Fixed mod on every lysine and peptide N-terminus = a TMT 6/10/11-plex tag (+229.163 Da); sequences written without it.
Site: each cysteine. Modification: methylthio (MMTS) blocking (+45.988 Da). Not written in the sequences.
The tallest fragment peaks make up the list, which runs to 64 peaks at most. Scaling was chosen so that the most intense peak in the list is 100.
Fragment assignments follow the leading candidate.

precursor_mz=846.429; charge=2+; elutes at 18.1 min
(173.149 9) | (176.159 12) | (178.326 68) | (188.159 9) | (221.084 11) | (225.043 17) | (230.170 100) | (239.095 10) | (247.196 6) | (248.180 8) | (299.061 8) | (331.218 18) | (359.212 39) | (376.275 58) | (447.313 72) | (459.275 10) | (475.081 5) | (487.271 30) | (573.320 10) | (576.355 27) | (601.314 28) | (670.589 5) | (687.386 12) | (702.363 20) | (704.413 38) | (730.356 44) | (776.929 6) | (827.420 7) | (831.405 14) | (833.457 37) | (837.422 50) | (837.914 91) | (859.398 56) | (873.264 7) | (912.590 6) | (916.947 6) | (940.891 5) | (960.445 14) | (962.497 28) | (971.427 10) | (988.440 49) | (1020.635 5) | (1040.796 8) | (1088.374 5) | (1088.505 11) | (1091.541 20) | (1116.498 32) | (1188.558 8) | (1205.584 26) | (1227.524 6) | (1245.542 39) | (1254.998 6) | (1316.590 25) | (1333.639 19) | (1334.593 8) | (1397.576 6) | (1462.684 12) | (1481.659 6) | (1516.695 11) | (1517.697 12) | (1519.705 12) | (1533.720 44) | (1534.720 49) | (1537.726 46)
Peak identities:
ion	m/z
y1	376.275
y2	447.313
y3	576.355
y4	704.413
y5	833.457
y6	962.497
y7	1091.541
y8	1205.584
y9	1333.639
b1	359.212
b2	487.271
b3	601.314
b4	730.356
b5	859.398
b6	988.440
b7	1116.498
b8	1245.542
b9	1316.590
y4-NH3	687.386
y8-NH3	1188.558
b8-H2O	1227.524
a1	331.218
a2	459.275
a3	573.320
a4	702.363
a5	831.405
a6	960.445
a7	1088.505
precursor-H2O^2	837.422
precursor-NH3^2	837.914
whole tag	230.170
Possible peptides:
#1 EQNEEEQEAK, probability 75%
Observed mass: 1690.843 Da

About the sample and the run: The sample comes from Mus musculus. The digesting enzyme was trypsin. The data come from Orbitrap Fusion Lumos.